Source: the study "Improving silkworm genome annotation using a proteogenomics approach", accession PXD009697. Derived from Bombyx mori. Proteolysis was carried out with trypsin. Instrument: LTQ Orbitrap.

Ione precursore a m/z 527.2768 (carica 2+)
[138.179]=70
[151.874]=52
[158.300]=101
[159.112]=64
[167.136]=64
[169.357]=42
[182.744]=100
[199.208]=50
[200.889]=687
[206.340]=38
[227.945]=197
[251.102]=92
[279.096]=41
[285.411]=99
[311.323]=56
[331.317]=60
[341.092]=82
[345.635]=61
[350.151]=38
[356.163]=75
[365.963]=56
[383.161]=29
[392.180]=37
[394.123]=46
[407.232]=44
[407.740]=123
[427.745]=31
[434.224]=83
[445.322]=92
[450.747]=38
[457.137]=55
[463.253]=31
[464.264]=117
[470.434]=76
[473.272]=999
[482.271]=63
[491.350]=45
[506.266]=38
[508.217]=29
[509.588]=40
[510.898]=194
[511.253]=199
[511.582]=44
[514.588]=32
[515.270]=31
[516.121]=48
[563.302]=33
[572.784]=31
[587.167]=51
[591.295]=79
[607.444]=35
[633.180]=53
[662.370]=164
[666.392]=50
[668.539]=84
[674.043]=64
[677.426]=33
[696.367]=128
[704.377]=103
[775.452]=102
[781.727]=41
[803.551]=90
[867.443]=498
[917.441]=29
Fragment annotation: no ion series assigned
Putative peptide: unidentified
Observed mass: 1052.539 Da